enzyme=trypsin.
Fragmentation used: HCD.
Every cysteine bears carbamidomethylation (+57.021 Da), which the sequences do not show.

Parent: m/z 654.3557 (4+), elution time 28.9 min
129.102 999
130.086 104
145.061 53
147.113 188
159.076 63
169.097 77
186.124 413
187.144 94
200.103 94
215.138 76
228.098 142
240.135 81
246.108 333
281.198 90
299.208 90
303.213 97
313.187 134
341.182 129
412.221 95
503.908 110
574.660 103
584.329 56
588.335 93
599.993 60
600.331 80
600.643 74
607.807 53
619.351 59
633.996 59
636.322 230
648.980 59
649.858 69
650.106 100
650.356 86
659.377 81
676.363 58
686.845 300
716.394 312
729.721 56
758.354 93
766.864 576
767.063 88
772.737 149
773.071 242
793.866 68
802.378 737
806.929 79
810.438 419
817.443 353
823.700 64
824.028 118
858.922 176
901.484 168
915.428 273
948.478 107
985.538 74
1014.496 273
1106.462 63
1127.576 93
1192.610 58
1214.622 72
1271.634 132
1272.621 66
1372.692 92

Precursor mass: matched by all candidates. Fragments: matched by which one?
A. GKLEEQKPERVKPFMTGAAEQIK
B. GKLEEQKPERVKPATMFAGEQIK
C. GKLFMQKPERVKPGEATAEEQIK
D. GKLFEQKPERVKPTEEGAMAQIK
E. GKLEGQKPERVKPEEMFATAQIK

A, GKLEEQKPERVKPFMTGAAEQIK. Matched b and y ions stand at 15 for A, 9 for B, 5 for C, 5 for D and 6 for E.

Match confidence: 0.99
Peak identities:
129.102,y(1)-H2O
130.086,y(1)-NH3
147.113,y(1)
169.097,b(2)-NH3
186.124,b(2)
200.103,int. GAA
281.198,b(3)-H2O
299.208,b(3)
588.335,y(5)
599.993,b(15) 3+
600.331,b(15) 3+ isotope
649.858,precursor-H2O 4+
650.106,precursor-NH3 4+
650.356,precursor-NH3 4+ isotope
659.377,y(6)
676.363,b(18) 3+
716.394,y(7)
729.721,y(19) 3+
772.737,y(20) 3+
773.071,y(20) 3+ isotope
810.438,y(21) 3+
817.443,y(8)
901.484,y(16) 2+
948.478,y(9)
1192.610,y(11)